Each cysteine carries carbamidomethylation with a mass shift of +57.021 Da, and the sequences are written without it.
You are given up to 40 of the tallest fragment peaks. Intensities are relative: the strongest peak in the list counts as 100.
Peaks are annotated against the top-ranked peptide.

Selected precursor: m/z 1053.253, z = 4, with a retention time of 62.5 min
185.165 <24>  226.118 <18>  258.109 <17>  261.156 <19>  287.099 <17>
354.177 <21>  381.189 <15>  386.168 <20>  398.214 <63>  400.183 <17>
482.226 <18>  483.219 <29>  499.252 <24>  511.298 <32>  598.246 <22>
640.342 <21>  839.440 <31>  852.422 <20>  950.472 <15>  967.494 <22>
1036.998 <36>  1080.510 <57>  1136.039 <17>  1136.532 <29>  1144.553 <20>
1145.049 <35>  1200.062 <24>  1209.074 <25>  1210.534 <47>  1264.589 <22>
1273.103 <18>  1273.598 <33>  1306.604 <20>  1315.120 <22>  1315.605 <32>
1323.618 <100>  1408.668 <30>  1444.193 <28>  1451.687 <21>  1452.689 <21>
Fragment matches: y2 +NK 261.16, y3 +H 398.21, y4 +L 511.30, y5 +E 640.34, y7 +AQ 839.44, y8 +Q 967.49, y17(2+) 1037.00, y18(2+) +S 1080.51, y19(2+) +Q 1144.55, y21(2+) +EQ 1273.10, y24(2+) +GIT 1408.67, y25(2+) +A 1444.19, b5 499.25, b8 +PQQ 852.42, b12 1210.53, b13 +L 1323.62, b15 +AG 1451.69, y3-NH3 381.19, y8-NH3 950.47, y19-NH3(2+) 1136.04, y20-NH3(2+) 1200.06, y21-NH3(2+) 1264.59, y22-NH3(2+) 1315.12, b5-NH3 482.23, b13-NH3 1306.60, a2 185.17, internal PQ 226.12, internal QE 258.11, internal N[Deamidated]GN 287.10, internal PQQ 354.18, internal QQE 386.17, internal LN[Deamidated]GN 400.18, internal PQQE 483.22, internal PQQED 598.25, y19-NH3(2+) isotope 1136.53, y19(2+) isotope 1145.05, y21(2+) isotope 1273.60, b15 isotope 1452.69
Suggested sequence: VLN[Deamidated]GNPQQEDGGLAGITEQQSGAFDRWEMIQAQELHNK
Est. probability: 80%
Next best: VLNGN[Deamidated]PQQEDGGLAGITEQQSGAFDRWEMIQAQELHNK, 10%
Too few site-determining ions to place the modification firmly.
Taxon: Homo sapiens

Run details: Biological source: Homo sapiens. Recorded for this sample: clinical group: histologically normal; time: adult; material: CD4+ T cells; extract: basic reversed-phase peptide fractionation; method: basic reversed-phase fractionation, LTQ Orbitrap Elite; fraction: 09. Proteolytic enzyme: trypsin. The experiment used HCD for fragmentation.